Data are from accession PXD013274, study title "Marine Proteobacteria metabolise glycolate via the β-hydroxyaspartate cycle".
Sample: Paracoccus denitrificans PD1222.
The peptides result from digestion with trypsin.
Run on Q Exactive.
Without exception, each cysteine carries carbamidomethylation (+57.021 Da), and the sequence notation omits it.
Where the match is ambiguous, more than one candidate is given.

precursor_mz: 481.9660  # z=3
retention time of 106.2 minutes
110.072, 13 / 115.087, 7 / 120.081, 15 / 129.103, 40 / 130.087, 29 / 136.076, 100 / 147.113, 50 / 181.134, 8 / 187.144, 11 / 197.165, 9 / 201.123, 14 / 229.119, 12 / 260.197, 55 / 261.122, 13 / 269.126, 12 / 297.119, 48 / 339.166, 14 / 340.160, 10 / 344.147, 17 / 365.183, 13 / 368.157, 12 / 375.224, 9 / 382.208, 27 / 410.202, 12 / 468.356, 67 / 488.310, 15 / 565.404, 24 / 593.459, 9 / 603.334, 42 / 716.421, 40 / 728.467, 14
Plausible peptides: {"KLILPYLDLDLK": 0.50, "KLILPYLDIDLK": 0.50}
Neutral mass: 1442.876 Da
Marked peaks for the leading candidate: 147.113 = y1 | 260.197 = y2 | 375.224 = y3 | 488.310 = y4 | 603.334 = y5 | 716.421 = y6 | 468.356 = b4 | 565.404 = b5 | 728.467 = b6 | 129.103 = y1-H2O | 130.087 = y1-NH3 | 201.123 = LD-CO internal | 229.119 = LD internal | 261.122 = PY internal | 344.147 = DLD internal | 136.076 = Y immonium